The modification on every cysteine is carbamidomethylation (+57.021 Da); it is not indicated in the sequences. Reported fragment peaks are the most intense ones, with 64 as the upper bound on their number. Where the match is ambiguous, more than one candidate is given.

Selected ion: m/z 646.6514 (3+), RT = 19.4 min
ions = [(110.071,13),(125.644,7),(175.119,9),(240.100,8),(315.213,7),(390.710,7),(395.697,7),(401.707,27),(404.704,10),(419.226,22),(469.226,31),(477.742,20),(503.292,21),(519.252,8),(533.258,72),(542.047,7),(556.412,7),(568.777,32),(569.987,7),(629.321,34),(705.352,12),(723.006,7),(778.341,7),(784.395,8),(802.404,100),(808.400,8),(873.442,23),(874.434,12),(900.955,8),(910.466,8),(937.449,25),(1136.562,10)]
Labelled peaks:
175.12	y1 +R
503.29	y4 +LSQ
705.35	y6 +SD
802.40	y7 +P
401.71	y7^2
873.44	y8 +A
900.96	y16^2
808.40	b7
404.70	b7^2
937.45	b8 +E
469.23	b8^2
533.26	b9^2 +Q
1136.56	b10 +A
568.78	b10^2
784.40	y7-H2O
395.70	b7-H2O^2
110.07	imm(H)
Interpretation: HLRDQSAEQAPSDLSQR
ID confidence: firm
Formula: C78H128N28O30; Calculated monoisotopic mass: 1936.9351 Da; Error: -1.4 ppm; Matched intensity: 72%; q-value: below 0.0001; Protein match: Deubiquitinating protein VCPIP1 (Vcpip1, Q8CDG3); Protein's organism: Mus musculus; Precursor neutral mass: 1936.932 Da; Residues whose order the peaks leave open: L2-A7, S12-D13, L14-Q16

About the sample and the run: The study covers Homo sapiens and Mus musculus. Recorded for this sample: strain: C57BL/6; material: cerebellum; genotype: Sacs knockout; extract: whole tissue lysate (8 M urea); method: Orbitrap Exploris 480. Proteins were digested with trypsin. Method used for fragmentation: HCD.